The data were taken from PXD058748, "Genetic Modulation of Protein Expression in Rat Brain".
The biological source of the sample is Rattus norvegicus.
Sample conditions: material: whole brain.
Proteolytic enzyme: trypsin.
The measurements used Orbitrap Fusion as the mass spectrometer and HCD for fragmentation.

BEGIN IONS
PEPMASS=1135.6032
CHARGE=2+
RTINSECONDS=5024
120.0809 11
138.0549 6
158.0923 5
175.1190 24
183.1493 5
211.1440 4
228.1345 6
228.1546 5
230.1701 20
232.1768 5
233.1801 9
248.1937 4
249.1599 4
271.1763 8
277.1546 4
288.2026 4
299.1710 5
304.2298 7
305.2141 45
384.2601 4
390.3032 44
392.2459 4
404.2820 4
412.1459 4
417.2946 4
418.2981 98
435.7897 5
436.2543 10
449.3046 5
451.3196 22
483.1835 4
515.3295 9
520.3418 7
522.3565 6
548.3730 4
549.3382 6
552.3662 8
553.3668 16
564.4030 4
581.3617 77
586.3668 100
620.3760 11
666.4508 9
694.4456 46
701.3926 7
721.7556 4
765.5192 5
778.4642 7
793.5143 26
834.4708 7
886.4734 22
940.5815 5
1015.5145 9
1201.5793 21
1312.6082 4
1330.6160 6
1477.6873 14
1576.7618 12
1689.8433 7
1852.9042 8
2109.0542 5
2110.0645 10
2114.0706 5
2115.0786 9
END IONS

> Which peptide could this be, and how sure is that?
(tmtpro)-LYIVFEGEEGQDAGGLLR 0.99

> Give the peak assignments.
175.1190 = y1 +R, 288.2026 = y2 +L, 515.3295 = y5 +GGL, 586.3668 = y6 +A, 701.3926 = y7 +D, 886.4734 = y9 +GQ, 1015.5145 = y10 +E, 1201.5793 = y12 +GE, 1330.6160 = y13 +E, 1477.6873 = y14 +F, 1576.7618 = y15 +V, 1689.8433 = y16 +I, 1852.9042 = y17 +Y, 418.2981 = b1 +(tmtpro)-L, 581.3617 = b2 +Y, 694.4456 = b3 +I, 793.5143 = b4 +V, 940.5815 = b5 +F, 158.0923 = y1-17, 271.1763 = y2-17, 384.2601 = y3-17, 1312.6082 = y13-18, 390.3032 = a1, 553.3668 = a2, 666.4508 = a3, 765.5192 = a4, 228.1345 = internal GGL, 249.1599 = internal YI-28, 277.1546 = internal YI, 299.1710 = internal AGGL, 120.0809 = imm. F, 305.2141 = tag ion

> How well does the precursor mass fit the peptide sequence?
Compared with the calculated m/z (1135.6030), the error amounts to +0.2 ppm.